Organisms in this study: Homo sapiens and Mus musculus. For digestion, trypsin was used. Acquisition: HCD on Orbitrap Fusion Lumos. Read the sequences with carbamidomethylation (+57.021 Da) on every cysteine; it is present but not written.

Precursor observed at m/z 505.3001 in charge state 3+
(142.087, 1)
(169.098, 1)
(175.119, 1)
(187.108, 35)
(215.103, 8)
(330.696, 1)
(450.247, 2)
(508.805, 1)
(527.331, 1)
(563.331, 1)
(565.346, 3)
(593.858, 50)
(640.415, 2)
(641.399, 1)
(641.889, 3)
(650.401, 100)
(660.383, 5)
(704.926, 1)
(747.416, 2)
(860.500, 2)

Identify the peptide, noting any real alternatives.
DVIGLRISPLQFR [confident, 99%]

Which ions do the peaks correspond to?
y1 175.119, a2 187.108, b2 215.103, y5^2 330.696, y3 450.247, y8^2 508.805, y4 563.331, y9^2 565.346, y10^2 593.858, y11-H2O^2 641.399, y11-NH3^2 641.889, y11^2 650.401, y5 660.383, y6 747.416, y7 860.500

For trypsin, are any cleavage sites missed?
Cleavage was missed after R6, for a total of 1.

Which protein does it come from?
Coatomer subunit alpha (COPA, P53621, Homo sapiens), residues 1212 to 1224 (not unique: other genes encoding it, 1).

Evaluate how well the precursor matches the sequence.
With a calculated m/z of 505.2998, the error comes to +0.5 ppm.